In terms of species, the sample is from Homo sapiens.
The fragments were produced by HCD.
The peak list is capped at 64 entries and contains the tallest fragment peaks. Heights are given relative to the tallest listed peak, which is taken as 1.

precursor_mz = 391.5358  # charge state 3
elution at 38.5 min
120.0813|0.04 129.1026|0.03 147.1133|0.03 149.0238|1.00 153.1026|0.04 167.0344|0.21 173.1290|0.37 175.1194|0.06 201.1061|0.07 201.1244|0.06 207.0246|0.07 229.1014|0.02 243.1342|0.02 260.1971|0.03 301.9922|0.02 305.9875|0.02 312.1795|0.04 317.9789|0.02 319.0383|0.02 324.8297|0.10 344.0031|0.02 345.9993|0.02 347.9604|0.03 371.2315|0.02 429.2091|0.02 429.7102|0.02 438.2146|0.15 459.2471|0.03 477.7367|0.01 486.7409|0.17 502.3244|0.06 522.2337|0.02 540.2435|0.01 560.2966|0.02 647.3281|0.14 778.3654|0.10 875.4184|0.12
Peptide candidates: {"SLPPMSTFHR": "99%"}
Modifications: none | Molecular formula: C52H81N15O14S | Error: +4.1 ppm | Bond coverage: 8 of 9 | Source protein: Transcription factor 4 (TCF4, P15884) | Position in protein: 276-285 | Taxon: Homo sapiens | Neutral mass: 1171.586 Da
Labelled peaks:
120.0813,Imm-F
173.1290,a2
175.1194,y1
201.1061,int. PM-CO
201.1244,b2
229.1014,int. PM
312.1795,y2
324.8297,y8+++
429.2091,y7-H2O++
429.7102,y7-H2O++ 13C
438.2146,y7++
459.2471,y3
477.7367,y8-H2O++
486.7409,y8++
560.2966,y4
647.3281,y5
778.3654,y6
875.4184,y7